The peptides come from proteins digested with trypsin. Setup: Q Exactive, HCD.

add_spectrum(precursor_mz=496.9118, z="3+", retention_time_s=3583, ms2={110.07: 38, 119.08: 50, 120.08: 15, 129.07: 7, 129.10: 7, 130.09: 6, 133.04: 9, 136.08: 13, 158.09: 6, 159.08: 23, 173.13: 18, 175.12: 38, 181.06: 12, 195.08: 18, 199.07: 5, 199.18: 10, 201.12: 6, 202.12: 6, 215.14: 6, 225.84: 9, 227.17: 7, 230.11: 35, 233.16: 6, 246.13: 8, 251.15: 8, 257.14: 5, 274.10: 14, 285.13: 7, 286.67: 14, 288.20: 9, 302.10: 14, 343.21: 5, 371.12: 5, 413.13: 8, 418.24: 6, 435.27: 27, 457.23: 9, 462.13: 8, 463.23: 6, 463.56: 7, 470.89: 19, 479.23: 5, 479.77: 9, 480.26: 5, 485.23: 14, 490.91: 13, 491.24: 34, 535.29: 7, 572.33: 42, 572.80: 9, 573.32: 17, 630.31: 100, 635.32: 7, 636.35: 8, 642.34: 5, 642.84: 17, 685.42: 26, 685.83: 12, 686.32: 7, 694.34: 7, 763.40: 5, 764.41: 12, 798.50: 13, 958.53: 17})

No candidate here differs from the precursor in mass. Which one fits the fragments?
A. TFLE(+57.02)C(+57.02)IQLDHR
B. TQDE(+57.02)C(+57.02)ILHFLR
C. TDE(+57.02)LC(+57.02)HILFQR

TQDE(+57.02)C(+57.02)ILHFLR, listed as B. Count the b and y ions that match: 2 for A, 14 for B and 2 for C.

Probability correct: 85%
What each peak is:
110.07 → imm. H
120.08 → imm. F
133.04 → imm. C(cam)
158.09 → y1-NH3
175.12 → y1
199.18 → int. IL-CO
202.12 → a2
227.17 → int. IL
230.11 → b2
251.15 → int. LH
257.14 → int. HF-CO
274.10 → int. DE(+57.02)-CO
285.13 → int. HF
286.67 → y4++
288.20 → y2
302.10 → int. DE(+57.02)
343.21 → y5++
418.24 → y3-NH3
435.27 → y3
462.13 → int. DE(+57.02)C(+57.02)
463.23 → y10+++
463.56 → y10+++ M+1
479.77 → y7++
490.91 → prec-H2O+++
491.24 → prec-NH3+++
572.33 → y4
572.80 → y8++
630.31 → y9++
685.42 → y5
685.83 → y10-NH3++
694.34 → y10++
798.50 → y6
958.53 → y7